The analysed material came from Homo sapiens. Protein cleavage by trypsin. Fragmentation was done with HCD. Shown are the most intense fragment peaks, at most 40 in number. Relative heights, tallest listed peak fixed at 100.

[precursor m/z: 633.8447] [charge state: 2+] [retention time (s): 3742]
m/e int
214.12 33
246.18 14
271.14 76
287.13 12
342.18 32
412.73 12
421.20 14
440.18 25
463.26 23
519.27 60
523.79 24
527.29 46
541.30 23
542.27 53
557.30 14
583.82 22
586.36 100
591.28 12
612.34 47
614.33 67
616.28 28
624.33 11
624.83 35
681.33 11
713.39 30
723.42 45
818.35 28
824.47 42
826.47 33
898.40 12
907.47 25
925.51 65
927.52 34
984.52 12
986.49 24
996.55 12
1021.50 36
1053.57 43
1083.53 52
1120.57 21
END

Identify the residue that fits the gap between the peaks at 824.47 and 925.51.
The distance between the peaks is 101.04, which fits the residue mass of threonine (T), 101.05.

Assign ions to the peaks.
246.18 y2 +VK; 586.36 y6; 723.42 y7 +H; 824.47 y8 +T; 412.73 y8²⁺; 925.51 y9 +T; 463.26 y9²⁺; 996.55 y10 +A; 1053.57 y11 +G; 527.29 y11²⁺; 583.82 y12²⁺ +L; 214.12 b2 +[Carbamyl]-GL; 271.14 b3 +G; 342.18 b4 +A; 681.33 b7 +TTH; 1021.50 b11; 1120.57 b12 +V; 624.83 p-H2O²⁺

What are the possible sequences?
[Carbamyl]-GLGATTHPTAAVK
Probability: 99%

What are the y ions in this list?
y2, y6, y7, y8, y9, y10, y11 and y12.

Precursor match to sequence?
The error is +1.6 ppm relative to the theoretical m/z of 633.8437.